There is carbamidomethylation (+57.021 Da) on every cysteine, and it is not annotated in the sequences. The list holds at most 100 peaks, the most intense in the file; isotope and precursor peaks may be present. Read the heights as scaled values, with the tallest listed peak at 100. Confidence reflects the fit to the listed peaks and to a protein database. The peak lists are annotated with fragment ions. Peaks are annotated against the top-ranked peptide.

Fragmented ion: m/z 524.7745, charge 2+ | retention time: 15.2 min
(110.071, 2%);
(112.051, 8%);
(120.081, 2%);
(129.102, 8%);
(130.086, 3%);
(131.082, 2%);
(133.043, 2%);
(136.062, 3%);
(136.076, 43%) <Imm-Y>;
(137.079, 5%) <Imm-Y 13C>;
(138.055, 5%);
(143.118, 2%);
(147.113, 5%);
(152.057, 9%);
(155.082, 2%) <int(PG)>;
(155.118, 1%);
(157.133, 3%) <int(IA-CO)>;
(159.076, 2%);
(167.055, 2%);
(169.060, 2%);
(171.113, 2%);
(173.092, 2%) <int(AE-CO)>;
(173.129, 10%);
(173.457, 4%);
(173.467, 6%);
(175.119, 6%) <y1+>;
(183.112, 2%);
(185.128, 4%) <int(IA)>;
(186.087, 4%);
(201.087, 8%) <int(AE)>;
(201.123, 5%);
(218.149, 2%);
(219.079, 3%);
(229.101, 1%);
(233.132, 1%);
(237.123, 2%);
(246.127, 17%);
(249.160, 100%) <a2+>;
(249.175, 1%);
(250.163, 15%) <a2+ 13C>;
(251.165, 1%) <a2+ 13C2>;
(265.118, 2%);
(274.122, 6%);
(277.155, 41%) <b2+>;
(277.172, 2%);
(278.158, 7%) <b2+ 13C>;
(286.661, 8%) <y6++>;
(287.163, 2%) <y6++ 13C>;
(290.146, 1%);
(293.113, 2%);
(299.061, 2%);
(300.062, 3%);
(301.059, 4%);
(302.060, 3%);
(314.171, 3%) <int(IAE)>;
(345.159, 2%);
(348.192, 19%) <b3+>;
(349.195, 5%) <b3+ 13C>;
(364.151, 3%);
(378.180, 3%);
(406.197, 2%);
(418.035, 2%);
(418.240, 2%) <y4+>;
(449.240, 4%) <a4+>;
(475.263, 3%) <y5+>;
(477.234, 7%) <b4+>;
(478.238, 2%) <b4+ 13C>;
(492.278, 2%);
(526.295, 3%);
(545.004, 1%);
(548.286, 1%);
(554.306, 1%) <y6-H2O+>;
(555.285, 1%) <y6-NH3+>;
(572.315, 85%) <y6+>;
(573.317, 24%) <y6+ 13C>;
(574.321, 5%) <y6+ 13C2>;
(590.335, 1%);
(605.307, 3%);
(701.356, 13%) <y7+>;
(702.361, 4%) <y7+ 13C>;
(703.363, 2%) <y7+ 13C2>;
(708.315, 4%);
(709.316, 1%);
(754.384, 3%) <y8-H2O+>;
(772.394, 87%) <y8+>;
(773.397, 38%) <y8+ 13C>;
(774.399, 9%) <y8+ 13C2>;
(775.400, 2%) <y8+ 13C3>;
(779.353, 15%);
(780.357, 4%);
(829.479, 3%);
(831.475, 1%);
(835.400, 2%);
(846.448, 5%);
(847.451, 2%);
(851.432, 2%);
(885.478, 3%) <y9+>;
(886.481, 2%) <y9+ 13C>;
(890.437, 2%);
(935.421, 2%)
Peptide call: YIAEPGGSVR
Match confidence: 0.99
Alternatives: n/a
PTMs: none; Formula: C46H73N13O15; Calculated mass: 1047.5349 Da; Precursor error: -0.4 ppm; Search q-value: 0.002; Neutral mass: 1047.534 Da

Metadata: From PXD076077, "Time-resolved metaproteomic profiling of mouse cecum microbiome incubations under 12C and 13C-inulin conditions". Cecal microbial cells incubated anaerobically at 37 °C in 10-fold diluted Gifu medium with 4 g/l inulin or U-13C-inulin; proteins trypsin-digested; label-free DDA LC-MS/MS on Orbitrap Fusion. Protease used: trypsin. Data were collected with HCD fragmentation on Orbitrap Fusion.